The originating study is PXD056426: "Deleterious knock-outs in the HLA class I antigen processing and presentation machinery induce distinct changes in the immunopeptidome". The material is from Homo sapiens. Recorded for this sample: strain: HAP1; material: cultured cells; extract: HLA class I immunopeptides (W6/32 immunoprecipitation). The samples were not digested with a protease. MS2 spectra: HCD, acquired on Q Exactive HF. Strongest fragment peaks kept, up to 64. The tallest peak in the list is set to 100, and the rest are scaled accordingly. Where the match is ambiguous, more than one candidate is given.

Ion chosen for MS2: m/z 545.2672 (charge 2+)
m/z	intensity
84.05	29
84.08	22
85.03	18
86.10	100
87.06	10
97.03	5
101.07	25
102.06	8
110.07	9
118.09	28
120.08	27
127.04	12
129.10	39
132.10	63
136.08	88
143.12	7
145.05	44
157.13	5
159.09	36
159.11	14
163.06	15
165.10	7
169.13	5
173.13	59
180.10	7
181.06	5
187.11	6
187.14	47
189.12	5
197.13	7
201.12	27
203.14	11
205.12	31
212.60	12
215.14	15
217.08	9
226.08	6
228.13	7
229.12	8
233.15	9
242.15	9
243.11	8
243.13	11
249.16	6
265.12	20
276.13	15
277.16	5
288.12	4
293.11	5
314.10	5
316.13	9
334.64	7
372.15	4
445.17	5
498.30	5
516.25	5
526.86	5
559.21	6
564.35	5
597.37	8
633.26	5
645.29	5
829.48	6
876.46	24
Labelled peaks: 132.10 [y1 +L], 203.14 [y2 +A], 201.12 [b2 +SL], 516.25 [b4 +WE], 645.29 [b5 +E], 173.13 [a2], 372.15 [internal ENQ], 445.17 [internal WEE], 559.21 [internal WEEN], 84.05 [imm. E-H2O], 86.10 [imm. L/I], 87.06 [imm. N], 101.07 [imm. Q], 102.06 [imm. E], 159.09 [imm. W]
Likeliest peptide: SLWEENQAL (99%)
Mass error: +5.5 ppm
Backbone bonds with an ion: 5 of 8
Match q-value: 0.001
Precursor neutral mass: 1088.520 Da
Order taken from the database: S1-L2, W3-E4, N6-Q7